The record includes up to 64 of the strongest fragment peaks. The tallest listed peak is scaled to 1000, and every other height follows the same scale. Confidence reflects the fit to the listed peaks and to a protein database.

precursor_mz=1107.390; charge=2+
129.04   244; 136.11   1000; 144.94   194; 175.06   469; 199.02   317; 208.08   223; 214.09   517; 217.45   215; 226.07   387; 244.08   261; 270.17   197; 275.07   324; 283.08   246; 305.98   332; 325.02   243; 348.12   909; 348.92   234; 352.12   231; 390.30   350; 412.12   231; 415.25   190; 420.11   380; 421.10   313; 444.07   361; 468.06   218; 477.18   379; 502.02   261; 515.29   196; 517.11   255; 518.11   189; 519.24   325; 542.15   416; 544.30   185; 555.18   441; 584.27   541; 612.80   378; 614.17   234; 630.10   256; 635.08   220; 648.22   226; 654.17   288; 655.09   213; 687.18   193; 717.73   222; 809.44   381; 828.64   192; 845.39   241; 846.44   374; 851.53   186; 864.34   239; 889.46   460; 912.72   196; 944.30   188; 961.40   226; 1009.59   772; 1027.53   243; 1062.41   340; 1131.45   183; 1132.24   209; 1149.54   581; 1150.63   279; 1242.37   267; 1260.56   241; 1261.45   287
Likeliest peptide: no reliable match
Neutral mass: 2212.765 Da

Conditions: The biological material was derived from Mus musculus. The peptides were measured on Orbitrap Fusion Lumos. Fragment m/z values are accurate only to about 0.5.